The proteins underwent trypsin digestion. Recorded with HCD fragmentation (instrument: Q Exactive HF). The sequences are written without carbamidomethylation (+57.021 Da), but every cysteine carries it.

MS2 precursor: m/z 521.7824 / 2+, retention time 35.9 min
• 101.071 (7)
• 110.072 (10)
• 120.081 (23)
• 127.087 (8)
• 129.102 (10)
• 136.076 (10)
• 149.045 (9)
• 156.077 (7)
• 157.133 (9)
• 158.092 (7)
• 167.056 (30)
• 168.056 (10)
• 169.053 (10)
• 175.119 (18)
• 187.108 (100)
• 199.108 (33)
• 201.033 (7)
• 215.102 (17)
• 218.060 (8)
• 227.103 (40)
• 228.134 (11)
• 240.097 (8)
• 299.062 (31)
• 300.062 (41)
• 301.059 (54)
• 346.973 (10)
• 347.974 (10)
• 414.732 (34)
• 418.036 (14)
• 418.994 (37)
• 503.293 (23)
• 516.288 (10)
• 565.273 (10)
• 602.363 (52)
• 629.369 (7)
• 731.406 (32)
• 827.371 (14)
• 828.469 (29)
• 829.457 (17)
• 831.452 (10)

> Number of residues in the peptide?
Number of residues: 9.

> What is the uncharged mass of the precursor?
1041.550 Da, which is the difference m/z − 1.00728 multiplied by 2.

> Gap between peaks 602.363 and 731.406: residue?
The two peaks differ by 129.043; this matches glutamate (E), residue mass 129.043.

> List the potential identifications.
#1 DVPEVTQVR | 99%

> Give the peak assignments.
a2 at 187.108, y5 at 602.363, y7^2+ at 414.732, y6 at 731.406, y4 at 503.293, y1 at 175.119, b2 at 215.102, y1-NH3 at 158.092, Imm-Q at 101.071